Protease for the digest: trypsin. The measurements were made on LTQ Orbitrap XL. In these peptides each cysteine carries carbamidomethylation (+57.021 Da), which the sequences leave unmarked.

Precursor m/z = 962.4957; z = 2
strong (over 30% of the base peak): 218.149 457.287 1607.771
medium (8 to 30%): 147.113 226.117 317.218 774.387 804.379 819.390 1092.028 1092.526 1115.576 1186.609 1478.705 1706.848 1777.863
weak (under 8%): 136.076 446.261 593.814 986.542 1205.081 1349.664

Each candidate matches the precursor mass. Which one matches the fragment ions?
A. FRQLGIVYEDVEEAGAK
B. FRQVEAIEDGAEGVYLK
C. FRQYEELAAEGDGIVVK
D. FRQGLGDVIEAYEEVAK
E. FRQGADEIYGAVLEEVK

Best fit: D
The number of matched b and y ions is 4 for A, 2 for B, 2 for C, 15 for D and 3 for E.

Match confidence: confident, 99%
Ion assignments:
147.113	y1
218.149	y2
317.218	y3
446.261	y4
774.387	b7
986.542	b9
1115.576	b10
1186.609	b11
593.814	b11²⁺
1349.664	b12
1478.705	b13
1607.771	b14
804.379	b14²⁺
1706.848	b15
1777.863	b16
136.076	immonium Y